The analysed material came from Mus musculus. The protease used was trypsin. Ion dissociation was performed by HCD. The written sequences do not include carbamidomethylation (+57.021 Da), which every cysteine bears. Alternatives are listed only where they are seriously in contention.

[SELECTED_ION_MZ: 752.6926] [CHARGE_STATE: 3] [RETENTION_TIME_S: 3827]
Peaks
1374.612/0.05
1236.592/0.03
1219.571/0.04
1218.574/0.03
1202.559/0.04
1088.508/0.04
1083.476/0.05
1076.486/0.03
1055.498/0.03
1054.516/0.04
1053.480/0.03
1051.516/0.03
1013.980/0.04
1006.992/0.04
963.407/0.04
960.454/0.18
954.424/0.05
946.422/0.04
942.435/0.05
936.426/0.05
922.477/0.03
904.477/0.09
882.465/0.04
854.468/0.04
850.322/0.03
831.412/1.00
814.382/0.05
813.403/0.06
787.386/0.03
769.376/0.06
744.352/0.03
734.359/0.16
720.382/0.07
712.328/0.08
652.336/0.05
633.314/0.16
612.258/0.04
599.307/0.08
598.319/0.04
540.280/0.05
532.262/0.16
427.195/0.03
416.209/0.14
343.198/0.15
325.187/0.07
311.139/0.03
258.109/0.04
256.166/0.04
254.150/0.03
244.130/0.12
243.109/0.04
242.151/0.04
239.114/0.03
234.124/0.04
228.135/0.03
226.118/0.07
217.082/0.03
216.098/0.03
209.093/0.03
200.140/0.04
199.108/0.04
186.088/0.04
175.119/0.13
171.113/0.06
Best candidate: DKVPSAGGGIGDGGQEPTTGNWR, probability 99%
Calculated mass: 2255.0567 Da
Share of listed intensity explained: 69%
Bonds covered: 13 of 22
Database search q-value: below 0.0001
Order not shown by the fragments: D1-K2, P4-A6, G11-D12, G20-W22
Assigned peaks: 171.11 int. GI; 175.12 y1; 186.09 int. GQ; 199.11 int. PT; 216.10 int. SAG; 226.12 b2-H2O; 228.14 int. GGI; 243.11 int. GGQ; 244.13 b2; 258.11 int. QE; 325.19 b3-H2O; 343.20 b3; 416.21 y7^2+; 427.20 int. PSAGGG; 532.26 y4; 598.32 b6; 633.31 y5; 734.36 y6; 744.35 y14^2+; 769.38 b9; 813.40 y7-H2O; 814.38 y7-NH3; 831.41 y7; 854.47 a10; 882.47 b10; 942.44 y8-H2O; 960.45 y8; 1054.52 b12; 1088.51 y9; 1202.56 y11; 1374.61 y13